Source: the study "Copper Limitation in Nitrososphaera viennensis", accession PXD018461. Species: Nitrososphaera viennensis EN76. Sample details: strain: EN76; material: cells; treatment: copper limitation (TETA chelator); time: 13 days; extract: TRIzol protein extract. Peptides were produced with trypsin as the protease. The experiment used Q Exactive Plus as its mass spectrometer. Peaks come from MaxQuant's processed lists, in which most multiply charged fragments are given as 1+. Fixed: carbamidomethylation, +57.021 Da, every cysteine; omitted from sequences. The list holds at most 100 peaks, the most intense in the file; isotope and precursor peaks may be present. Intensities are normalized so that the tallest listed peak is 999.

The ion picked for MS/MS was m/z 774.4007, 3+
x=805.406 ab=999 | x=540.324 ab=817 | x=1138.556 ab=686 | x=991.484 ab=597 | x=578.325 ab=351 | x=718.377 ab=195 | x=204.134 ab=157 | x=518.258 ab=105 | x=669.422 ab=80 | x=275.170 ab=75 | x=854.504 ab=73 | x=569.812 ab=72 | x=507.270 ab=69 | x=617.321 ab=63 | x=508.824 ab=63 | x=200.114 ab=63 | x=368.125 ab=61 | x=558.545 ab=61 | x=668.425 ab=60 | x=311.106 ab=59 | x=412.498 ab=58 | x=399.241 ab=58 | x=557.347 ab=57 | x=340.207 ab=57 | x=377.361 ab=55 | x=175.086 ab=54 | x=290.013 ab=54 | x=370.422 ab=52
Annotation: {"204.134": "y2+ +GK", "275.170": "y3+ +A", "518.258": "y5+ +EN", "718.377": "y7+ +SI", "805.406": "y8+ +S", "991.484": "y9+ +W", "1138.556": "y10+ +F", "200.114": "b1+ +(+43.01)-R", "540.324": "b4+ +NIL", "668.425": "b5+ +K", "399.241": "b6++ +E", "507.270": "b8++ +TD", "617.321": "y11-H2O++"}
Candidate: (+43.01)-RNILKETDGIFWSSIENAGK
Confidence in the match: more likely than not